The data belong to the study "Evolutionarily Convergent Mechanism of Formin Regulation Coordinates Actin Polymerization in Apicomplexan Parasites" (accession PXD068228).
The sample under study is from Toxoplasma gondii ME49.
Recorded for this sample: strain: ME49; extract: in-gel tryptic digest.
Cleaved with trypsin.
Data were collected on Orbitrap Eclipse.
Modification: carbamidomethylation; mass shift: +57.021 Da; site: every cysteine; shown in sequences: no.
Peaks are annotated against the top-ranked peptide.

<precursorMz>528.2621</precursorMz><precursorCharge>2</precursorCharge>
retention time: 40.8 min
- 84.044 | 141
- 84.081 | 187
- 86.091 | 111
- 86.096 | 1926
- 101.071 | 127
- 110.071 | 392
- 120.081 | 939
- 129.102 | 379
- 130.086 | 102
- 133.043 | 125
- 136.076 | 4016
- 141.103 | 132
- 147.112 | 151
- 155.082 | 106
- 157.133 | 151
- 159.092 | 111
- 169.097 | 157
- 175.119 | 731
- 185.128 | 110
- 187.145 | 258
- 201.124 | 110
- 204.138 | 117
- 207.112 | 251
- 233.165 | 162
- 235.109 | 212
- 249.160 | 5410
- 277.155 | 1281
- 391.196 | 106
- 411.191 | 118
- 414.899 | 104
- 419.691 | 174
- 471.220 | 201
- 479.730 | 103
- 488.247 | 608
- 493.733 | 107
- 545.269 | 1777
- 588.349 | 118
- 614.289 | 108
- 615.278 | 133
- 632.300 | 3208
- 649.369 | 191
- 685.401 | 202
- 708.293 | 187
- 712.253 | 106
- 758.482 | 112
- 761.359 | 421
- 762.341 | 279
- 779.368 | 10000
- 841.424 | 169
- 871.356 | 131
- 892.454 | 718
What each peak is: 84.044 imm. E-18; 86.096 imm. L/I; 120.081 imm. F; 136.076 imm. Y; 155.082 internal GP; 175.119 y1; 207.112 internal FS-28; 235.109 internal FS; 249.160 a2; 277.155 b2; 391.196 y3; 471.220 y4-17; 488.247 y4; 545.269 y5; 614.289 y6-18; 615.278 y6-17; 632.300 y6; 761.359 y7-18; 762.341 y7-17; 779.368 y7; 892.454 y8
Top candidate: YIFSGPSER - 99%
Mods: none; Chemical formula: C48H70N12O15; Cleavages seen: 7 of 8; Residues the ladder does not order: S7-E8